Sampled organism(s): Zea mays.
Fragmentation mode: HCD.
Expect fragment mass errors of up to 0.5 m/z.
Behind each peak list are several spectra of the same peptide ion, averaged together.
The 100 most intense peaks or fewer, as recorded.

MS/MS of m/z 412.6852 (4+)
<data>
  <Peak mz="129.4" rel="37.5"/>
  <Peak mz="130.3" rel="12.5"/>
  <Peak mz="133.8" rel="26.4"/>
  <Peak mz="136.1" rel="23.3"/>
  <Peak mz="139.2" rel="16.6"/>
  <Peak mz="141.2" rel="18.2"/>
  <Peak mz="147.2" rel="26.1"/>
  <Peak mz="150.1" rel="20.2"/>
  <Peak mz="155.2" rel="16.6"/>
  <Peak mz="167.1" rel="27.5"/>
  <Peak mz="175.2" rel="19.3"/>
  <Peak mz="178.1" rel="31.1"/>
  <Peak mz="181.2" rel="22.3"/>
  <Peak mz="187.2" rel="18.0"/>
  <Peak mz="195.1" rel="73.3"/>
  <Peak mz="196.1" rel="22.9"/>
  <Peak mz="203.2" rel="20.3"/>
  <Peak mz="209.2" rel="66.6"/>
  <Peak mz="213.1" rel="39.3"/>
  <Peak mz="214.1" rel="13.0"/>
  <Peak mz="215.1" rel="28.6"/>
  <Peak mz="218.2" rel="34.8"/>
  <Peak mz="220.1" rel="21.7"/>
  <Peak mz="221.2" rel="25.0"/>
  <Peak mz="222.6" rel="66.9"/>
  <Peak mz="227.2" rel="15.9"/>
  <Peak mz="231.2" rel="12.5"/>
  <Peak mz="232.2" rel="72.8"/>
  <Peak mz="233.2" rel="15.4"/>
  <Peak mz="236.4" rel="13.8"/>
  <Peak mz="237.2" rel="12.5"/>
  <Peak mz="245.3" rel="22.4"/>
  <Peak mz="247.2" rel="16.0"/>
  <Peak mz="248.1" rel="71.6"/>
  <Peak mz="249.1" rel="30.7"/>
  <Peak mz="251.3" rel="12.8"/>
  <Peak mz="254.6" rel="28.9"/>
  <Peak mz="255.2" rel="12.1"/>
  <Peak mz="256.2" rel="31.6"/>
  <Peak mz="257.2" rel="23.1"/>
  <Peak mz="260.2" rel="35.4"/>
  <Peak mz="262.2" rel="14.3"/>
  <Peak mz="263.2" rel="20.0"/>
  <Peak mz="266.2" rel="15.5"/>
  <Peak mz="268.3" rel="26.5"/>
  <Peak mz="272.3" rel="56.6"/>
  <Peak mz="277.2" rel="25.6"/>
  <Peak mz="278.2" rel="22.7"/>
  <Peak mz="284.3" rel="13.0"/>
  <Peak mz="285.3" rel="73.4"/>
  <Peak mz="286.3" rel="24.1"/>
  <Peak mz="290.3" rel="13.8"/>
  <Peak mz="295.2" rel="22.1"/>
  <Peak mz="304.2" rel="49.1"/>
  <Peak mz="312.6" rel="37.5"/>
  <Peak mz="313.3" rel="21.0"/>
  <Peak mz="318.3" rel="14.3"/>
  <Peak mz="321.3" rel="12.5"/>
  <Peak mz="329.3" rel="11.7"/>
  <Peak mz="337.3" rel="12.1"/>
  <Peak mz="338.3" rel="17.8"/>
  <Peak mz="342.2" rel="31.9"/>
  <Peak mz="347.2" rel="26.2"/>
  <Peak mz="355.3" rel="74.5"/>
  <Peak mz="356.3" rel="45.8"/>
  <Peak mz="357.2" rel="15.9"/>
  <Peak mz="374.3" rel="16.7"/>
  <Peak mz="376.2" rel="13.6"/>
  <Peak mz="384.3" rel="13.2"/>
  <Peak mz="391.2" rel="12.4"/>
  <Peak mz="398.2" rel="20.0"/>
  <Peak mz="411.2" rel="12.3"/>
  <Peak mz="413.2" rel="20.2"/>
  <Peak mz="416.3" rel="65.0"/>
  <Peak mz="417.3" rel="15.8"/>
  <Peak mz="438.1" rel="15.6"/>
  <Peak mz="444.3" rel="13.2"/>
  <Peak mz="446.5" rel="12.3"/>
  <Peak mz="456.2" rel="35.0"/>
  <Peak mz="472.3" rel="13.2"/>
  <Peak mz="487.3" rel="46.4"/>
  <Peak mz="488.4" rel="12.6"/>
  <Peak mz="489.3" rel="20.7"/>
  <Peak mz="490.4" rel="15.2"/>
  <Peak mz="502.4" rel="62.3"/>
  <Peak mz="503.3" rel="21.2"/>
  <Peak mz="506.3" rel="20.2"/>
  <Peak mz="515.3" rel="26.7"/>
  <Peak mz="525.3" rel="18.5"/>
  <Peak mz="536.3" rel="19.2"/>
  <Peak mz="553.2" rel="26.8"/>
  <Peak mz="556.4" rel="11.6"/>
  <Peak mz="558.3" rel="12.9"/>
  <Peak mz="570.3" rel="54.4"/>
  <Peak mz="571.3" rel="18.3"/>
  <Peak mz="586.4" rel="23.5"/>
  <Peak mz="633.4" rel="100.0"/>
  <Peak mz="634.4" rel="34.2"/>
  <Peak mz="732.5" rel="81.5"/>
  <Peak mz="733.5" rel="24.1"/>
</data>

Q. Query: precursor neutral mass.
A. Neutral mass = 4 × (m/z − 1.00728) = 1646.712 Da.

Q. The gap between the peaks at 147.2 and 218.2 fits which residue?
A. With a residue mass of 71.0, alanine (A) matches the gap of 71.0.

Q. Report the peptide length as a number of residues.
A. The peptide is 14 residues long.

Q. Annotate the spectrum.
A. 147.2 y1 +K, 218.2 y2 +A, 355.3 y3 +H, 502.4 y4 +F, 633.4 y5 +M, 732.5 y6 +V, 195.1 b2 +GH, 342.2 b3 +M(ox), 456.2 b4 +N, 570.3 b5 +N, 337.3 y3-18, 553.2 b5-17, 167.1 a2, 503.3 y4 iso1, 571.3 b5 iso1, 634.4 y5 iso1, 733.5 y6 iso1

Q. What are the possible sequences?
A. GHM(ox)NNVSC(cam)VMFHAK - 99%

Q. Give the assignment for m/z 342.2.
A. At m/z 342.2: b3, corresponding to the first 3 residues (GHM), charge 1+.

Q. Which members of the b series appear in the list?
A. b2, b3, b4 and b5.